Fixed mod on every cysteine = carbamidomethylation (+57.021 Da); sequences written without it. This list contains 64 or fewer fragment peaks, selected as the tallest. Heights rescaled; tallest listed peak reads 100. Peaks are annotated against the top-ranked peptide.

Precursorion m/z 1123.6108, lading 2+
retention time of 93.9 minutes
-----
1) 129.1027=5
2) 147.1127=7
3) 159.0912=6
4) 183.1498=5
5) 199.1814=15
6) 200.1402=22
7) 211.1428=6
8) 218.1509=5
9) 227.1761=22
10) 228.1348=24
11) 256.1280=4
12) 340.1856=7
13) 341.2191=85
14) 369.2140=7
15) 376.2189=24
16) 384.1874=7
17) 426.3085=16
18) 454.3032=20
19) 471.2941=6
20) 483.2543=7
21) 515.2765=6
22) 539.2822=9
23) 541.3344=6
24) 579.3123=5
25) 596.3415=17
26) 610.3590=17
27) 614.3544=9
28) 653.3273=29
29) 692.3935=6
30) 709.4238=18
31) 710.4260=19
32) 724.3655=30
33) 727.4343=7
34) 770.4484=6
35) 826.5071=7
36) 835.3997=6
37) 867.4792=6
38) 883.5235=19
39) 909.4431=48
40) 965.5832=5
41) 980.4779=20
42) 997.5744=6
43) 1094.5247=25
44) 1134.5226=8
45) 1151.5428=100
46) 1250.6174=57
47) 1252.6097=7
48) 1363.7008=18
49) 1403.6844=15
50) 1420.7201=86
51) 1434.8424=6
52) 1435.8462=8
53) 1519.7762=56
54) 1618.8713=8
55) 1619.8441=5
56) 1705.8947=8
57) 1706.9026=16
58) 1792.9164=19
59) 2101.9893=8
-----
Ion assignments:
| m/z | ion |
|---|---|
| 147.1127 | y1 +K |
| 218.1509 | y2 +A |
| 376.2189 | y4 +SA |
| 539.2822 | y5 +Y |
| 653.3273 | y6 +N |
| 724.3655 | y7 +A |
| 909.4431 | y9 +GQ |
| 980.4779 | y10 +A |
| 1094.5247 | y11 +N |
| 1151.5428 | y12 +G |
| 1250.6174 | y13 +V |
| 1363.7008 | y14 +L |
| 1420.7201 | y15 +G |
| 1519.7762 | y16 +V |
| 1618.8713 | y17 +V |
| 1705.8947 | y18 +S |
| 1792.9164 | y19 +S |
| 227.1761 | b2 +II |
| 341.2191 | b3 +N |
| 454.3032 | b4 +I |
| 541.3344 | b5 +S |
| 727.4343 | b7 +SV |
| 826.5071 | b8 +V |
| 883.5235 | b9 +G |
| 129.1027 | y1-18 |
| 200.1402 | y2-18 |
| 835.3997 | y8-17 |
| 1134.5226 | y12-17 |
| 1403.6844 | y15-17 |
| 610.3590 | b6-18 |
| 709.4238 | b7-18 |
| 199.1814 | a2 |
| 426.3085 | a4 |
| 228.1348 | int. IN |
Peptide: IINISSVVGLVGNAGQANYSAAK (99%)
Elemental formula: C98H164N28O32
Theoretical neutral mass: 2245.2066 Da
Explained intensity: 82%
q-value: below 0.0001
Protein's organism: Solanum lycopersicum
Neutral mass: 2245.207 Da
Stretches of unproven order: G15-Q16, S20-A21

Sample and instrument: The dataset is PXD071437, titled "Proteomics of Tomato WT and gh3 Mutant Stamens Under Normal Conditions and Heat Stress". The sample analysed here came from Solanum lycopersicum. Experimental condition: strain: Micro-Tom; material: stamens from 10 mm floral buds. Proteins were cut into peptides with trypsin. The experiment used Q Exactive as its mass spectrometer.